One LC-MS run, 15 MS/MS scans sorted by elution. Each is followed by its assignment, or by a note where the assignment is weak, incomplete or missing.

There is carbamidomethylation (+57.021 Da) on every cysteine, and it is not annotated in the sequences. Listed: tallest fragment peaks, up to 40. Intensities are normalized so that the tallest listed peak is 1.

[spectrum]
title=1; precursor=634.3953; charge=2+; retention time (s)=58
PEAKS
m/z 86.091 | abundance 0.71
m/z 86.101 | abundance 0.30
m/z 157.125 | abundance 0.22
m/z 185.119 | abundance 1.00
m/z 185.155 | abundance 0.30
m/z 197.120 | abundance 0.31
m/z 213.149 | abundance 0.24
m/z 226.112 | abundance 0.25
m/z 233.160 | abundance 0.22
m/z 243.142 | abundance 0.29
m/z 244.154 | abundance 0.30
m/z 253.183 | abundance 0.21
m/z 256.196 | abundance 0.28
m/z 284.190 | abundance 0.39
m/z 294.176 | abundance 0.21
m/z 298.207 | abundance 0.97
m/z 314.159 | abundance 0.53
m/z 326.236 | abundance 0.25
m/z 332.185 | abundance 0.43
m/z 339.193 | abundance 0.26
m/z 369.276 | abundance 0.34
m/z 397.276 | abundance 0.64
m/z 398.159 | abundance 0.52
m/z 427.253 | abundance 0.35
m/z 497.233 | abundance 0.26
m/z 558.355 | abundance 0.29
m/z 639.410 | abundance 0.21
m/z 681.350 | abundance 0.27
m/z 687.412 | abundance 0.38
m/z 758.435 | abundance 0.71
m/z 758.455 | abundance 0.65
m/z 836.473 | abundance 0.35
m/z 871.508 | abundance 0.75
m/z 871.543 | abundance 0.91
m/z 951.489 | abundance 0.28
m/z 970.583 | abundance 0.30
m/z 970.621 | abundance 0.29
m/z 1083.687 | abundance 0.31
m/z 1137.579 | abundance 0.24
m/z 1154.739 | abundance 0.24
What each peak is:
298.207	b_3
332.185	y_3
397.276	b_4
427.253	y_8-18(2+)
558.355	y_5
687.412	y_6
758.435	y_7
871.508	y_8
970.583	y_9
1083.687	y_10
Potential peptides: {"IALVLAEILNKA": 0.99}
Mass error: -11.9 ppm
Intensity explained: 32%
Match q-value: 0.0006

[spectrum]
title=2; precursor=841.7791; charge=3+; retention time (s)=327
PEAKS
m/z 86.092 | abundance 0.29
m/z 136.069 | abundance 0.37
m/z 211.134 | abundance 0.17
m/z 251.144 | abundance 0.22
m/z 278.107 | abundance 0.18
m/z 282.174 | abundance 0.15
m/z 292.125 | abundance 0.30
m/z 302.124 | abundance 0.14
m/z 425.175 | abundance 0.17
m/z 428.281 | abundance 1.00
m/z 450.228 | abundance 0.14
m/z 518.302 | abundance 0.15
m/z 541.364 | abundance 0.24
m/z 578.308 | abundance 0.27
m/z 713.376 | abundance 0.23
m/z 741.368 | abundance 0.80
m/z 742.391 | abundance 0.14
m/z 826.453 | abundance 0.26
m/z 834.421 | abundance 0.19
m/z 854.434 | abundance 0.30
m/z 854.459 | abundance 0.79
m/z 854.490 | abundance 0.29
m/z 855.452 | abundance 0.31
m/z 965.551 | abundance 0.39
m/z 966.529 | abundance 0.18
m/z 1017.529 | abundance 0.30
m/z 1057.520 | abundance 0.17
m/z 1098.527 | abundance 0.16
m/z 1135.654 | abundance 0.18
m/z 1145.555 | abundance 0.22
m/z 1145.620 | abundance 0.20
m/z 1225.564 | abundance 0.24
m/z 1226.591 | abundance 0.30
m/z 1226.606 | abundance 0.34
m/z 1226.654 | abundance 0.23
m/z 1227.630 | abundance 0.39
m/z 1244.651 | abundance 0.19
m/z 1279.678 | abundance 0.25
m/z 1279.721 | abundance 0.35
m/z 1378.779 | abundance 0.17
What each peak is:
428.281	y_4
541.364	y_5
578.308	b_6
713.376	a_7
741.368	b_7
826.453	y_15-18(2+)
854.459	b_8
965.551	y_8
1017.529	b_9
1135.654	y_10
1145.555	b_10
1226.654	b_11-18
1227.630	b_11-17
1244.651	b_11
1279.721	y_12
1378.779	y_13
Potential peptides: {"HLAQAGYIYQVGSGIYNFLPLAK": 0.90}
Mass error: -6.6 ppm
Intensity explained: 53%
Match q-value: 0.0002
Protein: Proline--tRNA ligase (proS, P56124)
Position in protein: 25-47

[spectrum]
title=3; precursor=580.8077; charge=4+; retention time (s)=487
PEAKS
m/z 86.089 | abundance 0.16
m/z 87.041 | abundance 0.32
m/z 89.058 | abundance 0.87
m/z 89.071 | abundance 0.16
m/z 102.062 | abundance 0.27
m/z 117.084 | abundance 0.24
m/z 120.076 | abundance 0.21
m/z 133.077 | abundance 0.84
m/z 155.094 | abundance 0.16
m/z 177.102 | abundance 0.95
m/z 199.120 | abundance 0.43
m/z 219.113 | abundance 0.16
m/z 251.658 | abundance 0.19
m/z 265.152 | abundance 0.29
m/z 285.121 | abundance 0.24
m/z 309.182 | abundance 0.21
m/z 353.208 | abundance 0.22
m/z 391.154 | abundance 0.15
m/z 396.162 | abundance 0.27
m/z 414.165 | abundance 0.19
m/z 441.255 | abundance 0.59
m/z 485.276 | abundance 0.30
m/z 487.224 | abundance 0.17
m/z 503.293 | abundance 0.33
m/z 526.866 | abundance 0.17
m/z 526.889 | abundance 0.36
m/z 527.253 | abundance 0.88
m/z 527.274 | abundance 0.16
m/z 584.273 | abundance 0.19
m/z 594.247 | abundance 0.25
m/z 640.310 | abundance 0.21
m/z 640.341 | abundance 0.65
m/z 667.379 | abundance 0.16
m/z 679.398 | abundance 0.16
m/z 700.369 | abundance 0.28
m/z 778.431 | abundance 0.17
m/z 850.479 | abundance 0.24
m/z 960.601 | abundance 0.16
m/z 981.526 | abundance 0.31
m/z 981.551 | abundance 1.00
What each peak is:
396.162	b_3-18
527.253	b_4
640.341	b_5
700.369	int. PLFENV
850.479	b_7
981.551	y_8
Potential peptides: {"HFEIIPLFENVPAFYDLKK": 0.30, "HFEIIPIFENVPAFYDLKK": 0.30}
The sequence fits with Ile and with Leu.

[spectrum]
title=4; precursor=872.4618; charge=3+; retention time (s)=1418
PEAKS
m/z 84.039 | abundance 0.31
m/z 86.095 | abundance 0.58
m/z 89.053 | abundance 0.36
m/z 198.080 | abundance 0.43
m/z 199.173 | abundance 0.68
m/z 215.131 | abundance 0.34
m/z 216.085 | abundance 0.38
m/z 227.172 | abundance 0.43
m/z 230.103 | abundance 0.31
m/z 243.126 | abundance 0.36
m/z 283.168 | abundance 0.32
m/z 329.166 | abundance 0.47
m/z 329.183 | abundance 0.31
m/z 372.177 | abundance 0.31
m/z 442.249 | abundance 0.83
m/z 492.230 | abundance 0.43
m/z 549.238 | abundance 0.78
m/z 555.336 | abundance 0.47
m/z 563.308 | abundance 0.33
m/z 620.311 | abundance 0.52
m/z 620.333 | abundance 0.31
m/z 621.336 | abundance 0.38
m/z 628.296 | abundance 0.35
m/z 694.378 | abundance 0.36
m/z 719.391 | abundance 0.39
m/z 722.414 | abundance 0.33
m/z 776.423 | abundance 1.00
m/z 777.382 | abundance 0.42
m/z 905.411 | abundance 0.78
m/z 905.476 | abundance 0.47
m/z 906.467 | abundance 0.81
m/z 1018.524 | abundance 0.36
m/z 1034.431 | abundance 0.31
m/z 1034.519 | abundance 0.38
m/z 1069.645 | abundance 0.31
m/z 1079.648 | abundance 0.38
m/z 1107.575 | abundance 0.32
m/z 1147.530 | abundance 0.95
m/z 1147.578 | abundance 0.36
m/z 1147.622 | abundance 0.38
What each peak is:
86.095	immonium L/I
329.183	b_3
905.411	y_8
1069.645	b_10
1147.530	y_10
Potential peptides: {"NTILILTSNVASGALLEENLSEADK": 0.60}

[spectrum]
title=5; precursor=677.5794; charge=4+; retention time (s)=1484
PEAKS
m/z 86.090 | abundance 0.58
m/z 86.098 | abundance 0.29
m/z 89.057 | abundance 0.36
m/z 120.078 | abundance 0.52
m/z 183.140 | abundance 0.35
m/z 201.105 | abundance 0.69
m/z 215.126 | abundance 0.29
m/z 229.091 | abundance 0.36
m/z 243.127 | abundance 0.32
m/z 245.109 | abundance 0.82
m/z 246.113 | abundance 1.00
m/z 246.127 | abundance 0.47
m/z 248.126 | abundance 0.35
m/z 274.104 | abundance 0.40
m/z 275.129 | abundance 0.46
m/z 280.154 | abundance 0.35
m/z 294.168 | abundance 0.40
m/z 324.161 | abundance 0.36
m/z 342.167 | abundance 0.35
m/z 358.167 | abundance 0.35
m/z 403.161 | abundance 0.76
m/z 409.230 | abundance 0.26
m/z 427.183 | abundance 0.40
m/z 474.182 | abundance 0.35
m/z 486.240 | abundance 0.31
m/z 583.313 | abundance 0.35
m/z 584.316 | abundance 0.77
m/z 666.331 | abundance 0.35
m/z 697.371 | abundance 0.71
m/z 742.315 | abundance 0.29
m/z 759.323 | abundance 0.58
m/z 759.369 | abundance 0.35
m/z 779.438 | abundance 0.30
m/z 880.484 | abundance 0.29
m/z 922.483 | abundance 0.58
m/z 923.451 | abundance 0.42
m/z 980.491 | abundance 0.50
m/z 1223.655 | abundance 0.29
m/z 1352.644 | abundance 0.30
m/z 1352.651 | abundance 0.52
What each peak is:
86.098	immonium L/I
246.127	a_2
294.168	y_7(3+)
403.161	b_3
742.315	b_6-17
759.323	b_6
779.438	y_6
880.484	y_7
1352.651	y_11
Potential peptides: {"CIELNEPICILEDDITLKEDFK": 0.60}

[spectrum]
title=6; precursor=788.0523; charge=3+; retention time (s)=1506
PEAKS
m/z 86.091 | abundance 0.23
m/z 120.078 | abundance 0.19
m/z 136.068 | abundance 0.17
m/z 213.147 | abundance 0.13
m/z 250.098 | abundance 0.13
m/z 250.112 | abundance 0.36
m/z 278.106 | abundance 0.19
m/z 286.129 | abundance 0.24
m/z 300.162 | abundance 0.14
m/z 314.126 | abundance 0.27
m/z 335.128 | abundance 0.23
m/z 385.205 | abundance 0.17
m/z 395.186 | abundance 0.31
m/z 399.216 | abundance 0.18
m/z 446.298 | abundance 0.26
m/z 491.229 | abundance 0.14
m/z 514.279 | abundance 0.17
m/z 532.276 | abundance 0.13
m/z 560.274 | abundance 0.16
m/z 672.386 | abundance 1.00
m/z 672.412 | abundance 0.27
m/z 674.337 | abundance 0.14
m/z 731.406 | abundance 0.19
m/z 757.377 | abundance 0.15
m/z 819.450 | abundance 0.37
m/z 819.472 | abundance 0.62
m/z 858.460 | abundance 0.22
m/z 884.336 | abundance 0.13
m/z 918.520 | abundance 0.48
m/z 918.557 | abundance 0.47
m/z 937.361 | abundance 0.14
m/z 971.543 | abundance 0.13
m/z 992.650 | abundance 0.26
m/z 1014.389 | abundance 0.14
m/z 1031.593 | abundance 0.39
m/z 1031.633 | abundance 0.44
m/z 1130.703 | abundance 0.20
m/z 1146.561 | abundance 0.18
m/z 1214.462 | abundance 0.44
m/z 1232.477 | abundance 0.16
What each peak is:
120.078	immonium F
446.298	y_4
672.386	y_6
731.406	y_13-17(2+)
819.450	y_7
884.336	b_7
918.520	y_8
1014.389	b_8-17
1031.633	y_9
1130.703	y_10
1214.462	b_10-18
1232.477	b_10
Potential peptides: {"NYGFCQNFNSVLVFPESVLK": 0.90}
Mass error: -4.8 ppm
Intensity explained: 39%
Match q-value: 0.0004

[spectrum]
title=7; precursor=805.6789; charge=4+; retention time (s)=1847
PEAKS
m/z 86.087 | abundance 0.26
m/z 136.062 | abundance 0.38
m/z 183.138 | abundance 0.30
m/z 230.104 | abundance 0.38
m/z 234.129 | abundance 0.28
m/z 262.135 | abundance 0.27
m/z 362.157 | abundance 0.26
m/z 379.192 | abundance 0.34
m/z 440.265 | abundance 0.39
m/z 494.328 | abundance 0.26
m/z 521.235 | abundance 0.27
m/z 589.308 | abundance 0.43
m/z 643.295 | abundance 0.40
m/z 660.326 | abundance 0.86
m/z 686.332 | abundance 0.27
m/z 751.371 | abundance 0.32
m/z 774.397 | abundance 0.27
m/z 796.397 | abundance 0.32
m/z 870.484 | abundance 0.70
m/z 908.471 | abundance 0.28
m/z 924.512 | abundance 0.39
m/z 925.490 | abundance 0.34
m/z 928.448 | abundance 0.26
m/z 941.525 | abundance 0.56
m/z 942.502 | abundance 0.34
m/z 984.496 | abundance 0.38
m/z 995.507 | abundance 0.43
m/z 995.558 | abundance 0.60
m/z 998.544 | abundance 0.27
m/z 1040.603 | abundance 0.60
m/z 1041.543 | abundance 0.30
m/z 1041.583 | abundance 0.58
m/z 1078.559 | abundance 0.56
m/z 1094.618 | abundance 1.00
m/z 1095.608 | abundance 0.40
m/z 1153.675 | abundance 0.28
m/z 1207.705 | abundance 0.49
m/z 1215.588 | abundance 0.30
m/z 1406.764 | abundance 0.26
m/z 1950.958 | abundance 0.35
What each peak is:
589.308	int. PYTNL
870.484	b_8
924.512	y_8
941.525	b_9
995.558	y_9
1040.603	b_10
1094.618	y_10
1153.675	b_11
1207.705	y_11
Potential peptides: {"APYTNLPIAVLVNGGSASASEIVAGALQDHKR": 0.90}
Mass error: -5.7 ppm
Intensity explained: 32%
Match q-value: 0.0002

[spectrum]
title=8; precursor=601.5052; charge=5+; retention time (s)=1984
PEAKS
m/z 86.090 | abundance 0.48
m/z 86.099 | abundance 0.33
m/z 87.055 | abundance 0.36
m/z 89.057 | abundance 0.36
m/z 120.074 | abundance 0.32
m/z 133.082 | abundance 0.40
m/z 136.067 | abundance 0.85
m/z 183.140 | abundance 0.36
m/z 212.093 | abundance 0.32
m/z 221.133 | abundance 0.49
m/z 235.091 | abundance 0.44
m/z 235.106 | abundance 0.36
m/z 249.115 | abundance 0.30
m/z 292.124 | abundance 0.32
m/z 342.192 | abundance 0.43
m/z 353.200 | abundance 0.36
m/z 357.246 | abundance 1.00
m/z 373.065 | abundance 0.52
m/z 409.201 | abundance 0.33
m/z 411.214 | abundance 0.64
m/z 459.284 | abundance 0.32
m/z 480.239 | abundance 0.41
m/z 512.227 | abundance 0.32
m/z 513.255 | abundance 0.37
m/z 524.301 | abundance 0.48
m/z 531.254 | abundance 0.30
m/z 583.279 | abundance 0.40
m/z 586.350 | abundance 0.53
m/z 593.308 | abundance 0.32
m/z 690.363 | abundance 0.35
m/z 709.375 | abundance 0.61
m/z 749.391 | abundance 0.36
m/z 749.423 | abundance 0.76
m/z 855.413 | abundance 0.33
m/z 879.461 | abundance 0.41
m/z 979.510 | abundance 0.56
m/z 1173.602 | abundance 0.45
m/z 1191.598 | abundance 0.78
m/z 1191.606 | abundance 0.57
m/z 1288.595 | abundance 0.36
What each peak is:
86.099	immonium L/I
87.055	a_1
357.246	y_3
583.279	b_6-18
586.350	y_5
749.423	y_6
979.510	y_8
1173.602	y_10-17
1288.595	y_11-17
Potential peptides: {"NSINTAPLEALNAYLLDPNTEYQTPLK": 0.35, "NSINTAPLEALNAYLIDPNTEYQTPLK": 0.20}
The sequence fits with Ile and with Leu.

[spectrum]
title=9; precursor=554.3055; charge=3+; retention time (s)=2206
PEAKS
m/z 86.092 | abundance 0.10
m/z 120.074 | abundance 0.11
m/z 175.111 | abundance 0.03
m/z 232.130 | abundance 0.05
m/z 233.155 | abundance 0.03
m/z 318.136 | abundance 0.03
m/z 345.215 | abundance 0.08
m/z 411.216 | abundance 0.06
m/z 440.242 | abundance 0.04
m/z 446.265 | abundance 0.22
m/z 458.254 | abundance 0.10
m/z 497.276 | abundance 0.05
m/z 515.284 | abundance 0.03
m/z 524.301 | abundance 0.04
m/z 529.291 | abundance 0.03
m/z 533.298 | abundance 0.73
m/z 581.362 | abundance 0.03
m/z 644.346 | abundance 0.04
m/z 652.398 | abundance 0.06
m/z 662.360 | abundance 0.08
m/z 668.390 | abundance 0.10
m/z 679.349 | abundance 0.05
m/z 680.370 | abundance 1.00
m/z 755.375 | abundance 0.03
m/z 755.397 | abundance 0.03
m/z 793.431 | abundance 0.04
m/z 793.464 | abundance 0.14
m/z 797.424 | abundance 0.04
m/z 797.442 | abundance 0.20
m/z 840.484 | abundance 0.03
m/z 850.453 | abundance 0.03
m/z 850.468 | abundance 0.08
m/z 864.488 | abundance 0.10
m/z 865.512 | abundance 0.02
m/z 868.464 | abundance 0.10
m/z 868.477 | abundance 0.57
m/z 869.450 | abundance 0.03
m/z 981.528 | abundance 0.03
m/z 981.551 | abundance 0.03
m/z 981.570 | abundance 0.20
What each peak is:
440.242	b_4-18
446.265	y_4
458.254	b_4
497.276	y_9(2+)
515.284	y_5-18
533.298	y_5
662.360	y_6-18
668.390	b_6
680.370	y_6
793.464	y_7
797.442	b_7
840.484	a_8
850.468	b_8-18
864.488	y_8
868.477	b_8
981.570	b_9
Potential peptides: {"DTKLPLEALFSTLGR": 0.99}
Mass error: -15.0 ppm
Intensity explained: 76%
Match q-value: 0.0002

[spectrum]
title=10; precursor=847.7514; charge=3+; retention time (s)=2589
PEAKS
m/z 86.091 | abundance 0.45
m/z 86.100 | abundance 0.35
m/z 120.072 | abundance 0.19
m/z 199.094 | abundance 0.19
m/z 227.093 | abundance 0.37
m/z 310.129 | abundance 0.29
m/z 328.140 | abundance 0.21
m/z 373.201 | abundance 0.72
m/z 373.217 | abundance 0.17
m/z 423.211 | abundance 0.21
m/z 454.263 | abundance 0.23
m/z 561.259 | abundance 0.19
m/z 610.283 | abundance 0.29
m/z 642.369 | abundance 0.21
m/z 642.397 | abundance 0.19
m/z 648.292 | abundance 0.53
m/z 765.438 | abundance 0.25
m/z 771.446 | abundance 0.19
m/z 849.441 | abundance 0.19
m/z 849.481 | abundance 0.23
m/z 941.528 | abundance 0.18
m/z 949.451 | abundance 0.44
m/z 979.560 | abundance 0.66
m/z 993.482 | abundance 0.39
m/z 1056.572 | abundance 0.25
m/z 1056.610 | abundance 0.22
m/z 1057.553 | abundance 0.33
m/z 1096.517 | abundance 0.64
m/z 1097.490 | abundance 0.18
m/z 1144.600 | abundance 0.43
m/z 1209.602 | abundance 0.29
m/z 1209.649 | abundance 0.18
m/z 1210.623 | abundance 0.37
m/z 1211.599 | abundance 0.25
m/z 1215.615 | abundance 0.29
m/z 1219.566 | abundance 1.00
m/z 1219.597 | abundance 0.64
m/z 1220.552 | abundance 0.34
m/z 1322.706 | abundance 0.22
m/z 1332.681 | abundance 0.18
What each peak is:
373.201	y_3
610.283	y_11(2+)
648.292	y_6
949.451	b_8
993.482	y_9
1096.517	b_9
1209.602	b_10
1219.566	y_11
1322.706	b_11
Potential peptides: {"KVLCDFDAFLLPETLMSGMPEK": 0.90}
Mass error: -1.6 ppm
Intensity explained: 34%
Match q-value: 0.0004
Protein: Uncharacterized protein (F7218_05970, A0A7K1P129)
Position in protein: 69-90

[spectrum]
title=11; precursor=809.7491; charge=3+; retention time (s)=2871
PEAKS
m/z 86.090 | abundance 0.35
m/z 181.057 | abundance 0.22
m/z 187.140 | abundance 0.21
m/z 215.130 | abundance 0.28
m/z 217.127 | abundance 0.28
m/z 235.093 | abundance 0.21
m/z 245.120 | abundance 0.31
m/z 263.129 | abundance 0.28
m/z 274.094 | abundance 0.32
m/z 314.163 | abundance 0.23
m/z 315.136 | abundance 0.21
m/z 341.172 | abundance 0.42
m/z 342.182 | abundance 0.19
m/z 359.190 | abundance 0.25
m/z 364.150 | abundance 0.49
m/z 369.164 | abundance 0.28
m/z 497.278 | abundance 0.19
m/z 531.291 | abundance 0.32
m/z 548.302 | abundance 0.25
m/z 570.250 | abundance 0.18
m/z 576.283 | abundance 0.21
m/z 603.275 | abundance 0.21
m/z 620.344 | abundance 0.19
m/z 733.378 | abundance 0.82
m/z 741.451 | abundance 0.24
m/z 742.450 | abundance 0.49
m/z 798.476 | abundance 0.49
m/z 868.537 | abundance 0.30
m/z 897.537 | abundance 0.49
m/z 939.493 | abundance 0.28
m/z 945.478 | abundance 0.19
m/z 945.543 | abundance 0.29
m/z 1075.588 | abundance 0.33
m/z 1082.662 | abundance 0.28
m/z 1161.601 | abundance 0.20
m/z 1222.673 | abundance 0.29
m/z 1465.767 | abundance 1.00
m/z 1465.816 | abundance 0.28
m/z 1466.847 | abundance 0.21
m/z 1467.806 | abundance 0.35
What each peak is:
364.150	int. YAE
603.275	b_6-18
733.378	y_12(2+)
939.493	y_16(2+)
945.543	y_8
1465.767	y_12
Potential peptides: {"ESGIYAEIVPFFESVENIQKK": 0.60}

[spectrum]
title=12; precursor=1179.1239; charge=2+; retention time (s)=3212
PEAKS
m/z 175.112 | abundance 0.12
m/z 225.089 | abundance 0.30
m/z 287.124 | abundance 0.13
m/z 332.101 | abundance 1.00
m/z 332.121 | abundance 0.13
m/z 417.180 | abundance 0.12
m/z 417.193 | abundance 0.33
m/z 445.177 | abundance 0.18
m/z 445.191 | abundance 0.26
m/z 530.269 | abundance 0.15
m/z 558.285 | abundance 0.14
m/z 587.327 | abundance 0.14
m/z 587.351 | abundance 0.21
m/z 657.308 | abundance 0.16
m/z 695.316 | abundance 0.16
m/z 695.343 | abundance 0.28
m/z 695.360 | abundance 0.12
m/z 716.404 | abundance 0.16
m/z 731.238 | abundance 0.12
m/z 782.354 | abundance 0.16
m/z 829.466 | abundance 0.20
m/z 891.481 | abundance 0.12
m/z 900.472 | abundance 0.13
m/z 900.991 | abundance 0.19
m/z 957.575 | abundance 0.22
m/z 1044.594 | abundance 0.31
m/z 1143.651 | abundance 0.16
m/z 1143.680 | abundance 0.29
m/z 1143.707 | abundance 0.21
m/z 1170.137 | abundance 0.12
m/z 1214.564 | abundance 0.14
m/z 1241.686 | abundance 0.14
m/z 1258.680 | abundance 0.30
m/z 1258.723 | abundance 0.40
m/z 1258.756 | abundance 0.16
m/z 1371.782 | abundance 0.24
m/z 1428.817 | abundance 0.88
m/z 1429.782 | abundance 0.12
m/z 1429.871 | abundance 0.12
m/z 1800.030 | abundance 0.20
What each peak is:
445.191	b_4
558.285	b_5
587.351	y_5
695.343	b_6
716.404	y_6
782.354	b_7
829.466	y_7
891.481	y_16-18(2+)
900.472	y_16(2+)
957.575	y_8
1044.594	y_9
1143.680	y_10
1170.137	precursor-18(2+)
1214.564	b_11
1241.686	y_11-17
1258.680	y_11
1371.782	y_12
1428.817	y_13
Potential peptides: {"SEDIIHSFGIDVSKIEAVIER": 0.99}
Mass error: +2.5 ppm
Intensity explained: 48%
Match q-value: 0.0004
Protein: Neuraminyllactose-binding hemagglutinin (F7209_04340, A0ABD6HTK0)
Position in protein: 162-182

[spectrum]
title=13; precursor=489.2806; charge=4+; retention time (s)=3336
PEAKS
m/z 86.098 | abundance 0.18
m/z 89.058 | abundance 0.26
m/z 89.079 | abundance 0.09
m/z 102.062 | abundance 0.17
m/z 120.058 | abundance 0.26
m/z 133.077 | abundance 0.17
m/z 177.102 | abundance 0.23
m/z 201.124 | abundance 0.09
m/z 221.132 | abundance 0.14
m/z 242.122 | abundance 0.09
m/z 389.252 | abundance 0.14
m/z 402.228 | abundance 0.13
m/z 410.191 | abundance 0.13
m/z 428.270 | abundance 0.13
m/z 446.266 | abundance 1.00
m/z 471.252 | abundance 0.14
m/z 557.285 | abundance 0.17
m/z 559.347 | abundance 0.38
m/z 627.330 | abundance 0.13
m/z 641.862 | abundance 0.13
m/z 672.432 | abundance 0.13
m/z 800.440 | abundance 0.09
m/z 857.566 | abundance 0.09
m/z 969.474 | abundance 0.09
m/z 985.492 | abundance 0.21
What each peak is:
86.098	immonium L/I
389.252	y_3
428.270	y_4-18
446.266	y_4
557.285	b_5
559.347	y_5
641.862	b_12(2+)
672.432	y_6
985.492	b_9
Potential peptides: {"AKLEDLSNNIAILIGTLR": 0.90}
Mass error: -16.6 ppm
Intensity explained: 52%
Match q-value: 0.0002
Protein: Apolipoprotein N-acyltransferase (F7218_00230, A0A7K1NY39)
Position in protein: 256-273

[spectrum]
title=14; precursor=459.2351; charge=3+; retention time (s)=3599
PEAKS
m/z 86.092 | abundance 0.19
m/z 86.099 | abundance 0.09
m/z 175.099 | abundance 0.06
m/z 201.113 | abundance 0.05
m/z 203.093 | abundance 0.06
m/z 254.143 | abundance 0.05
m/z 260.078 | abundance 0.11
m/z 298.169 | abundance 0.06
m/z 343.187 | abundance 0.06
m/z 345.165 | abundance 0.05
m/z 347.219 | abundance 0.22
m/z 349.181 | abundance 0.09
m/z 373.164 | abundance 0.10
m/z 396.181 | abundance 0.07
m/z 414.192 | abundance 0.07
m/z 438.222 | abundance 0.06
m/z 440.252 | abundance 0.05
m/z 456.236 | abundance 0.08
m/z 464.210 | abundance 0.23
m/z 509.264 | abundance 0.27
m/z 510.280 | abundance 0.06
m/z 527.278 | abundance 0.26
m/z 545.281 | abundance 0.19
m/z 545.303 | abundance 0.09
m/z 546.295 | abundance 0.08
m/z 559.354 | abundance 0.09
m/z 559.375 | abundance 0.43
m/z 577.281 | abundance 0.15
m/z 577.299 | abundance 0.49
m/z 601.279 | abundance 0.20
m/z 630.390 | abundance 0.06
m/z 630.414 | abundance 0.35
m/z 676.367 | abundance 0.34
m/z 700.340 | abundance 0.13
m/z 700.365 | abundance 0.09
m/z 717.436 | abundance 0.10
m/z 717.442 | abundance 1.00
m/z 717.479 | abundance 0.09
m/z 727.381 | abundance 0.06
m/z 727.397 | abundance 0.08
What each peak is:
86.099	immonium L/I
175.099	y_3(2+)
373.164	b_4
464.210	y_4
577.299	y_5
601.279	b_6
676.367	y_6
700.340	b_7
Potential peptides: {"SGDLIDVVLDMAK": 0.90}
Mass error: -16.7 ppm
Intensity explained: 26%
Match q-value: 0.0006
Protein: Universal stress protein HP_0031 (HP_0031, P64649)
Position in protein: 87-99

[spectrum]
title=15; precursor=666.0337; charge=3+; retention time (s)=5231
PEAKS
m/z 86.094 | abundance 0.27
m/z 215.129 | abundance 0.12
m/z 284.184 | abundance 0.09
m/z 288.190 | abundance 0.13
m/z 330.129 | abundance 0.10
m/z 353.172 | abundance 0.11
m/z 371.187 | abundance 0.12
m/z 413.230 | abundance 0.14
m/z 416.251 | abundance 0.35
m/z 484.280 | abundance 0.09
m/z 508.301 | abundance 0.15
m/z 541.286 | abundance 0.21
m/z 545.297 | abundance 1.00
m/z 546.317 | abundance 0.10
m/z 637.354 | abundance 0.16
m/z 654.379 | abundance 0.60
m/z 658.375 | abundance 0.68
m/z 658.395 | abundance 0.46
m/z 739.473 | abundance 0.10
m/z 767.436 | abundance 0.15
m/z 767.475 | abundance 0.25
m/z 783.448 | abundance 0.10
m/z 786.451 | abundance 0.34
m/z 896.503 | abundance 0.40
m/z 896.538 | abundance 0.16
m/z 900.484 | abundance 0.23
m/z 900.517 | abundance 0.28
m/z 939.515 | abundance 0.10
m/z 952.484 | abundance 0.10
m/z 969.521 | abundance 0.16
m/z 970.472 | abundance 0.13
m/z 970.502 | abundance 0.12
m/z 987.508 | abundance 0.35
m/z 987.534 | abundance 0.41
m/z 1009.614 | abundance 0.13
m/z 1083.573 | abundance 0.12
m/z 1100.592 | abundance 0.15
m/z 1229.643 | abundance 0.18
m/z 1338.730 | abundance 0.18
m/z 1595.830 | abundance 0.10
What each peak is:
86.094	immonium L/I
545.297	y_4
637.354	b_6-17
654.379	b_6
658.395	y_5
739.473	a_7
767.475	b_7
783.448	y_13-18(2+)
786.451	y_6
896.503	b_8
900.484	y_7
969.521	y_8-18
970.502	y_8-17
987.534	y_8
1083.573	y_9-17
1100.592	y_9
1229.643	y_10
1338.730	b_12
Potential peptides: {"LGLEQLIEISNQLEQLR": 0.99}
Mass error: -10.4 ppm
Intensity explained: 57%
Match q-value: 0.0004

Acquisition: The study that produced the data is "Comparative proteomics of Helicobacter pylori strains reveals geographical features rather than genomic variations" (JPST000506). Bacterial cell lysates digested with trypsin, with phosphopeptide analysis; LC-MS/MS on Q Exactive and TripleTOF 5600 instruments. Digestion protease: trypsin.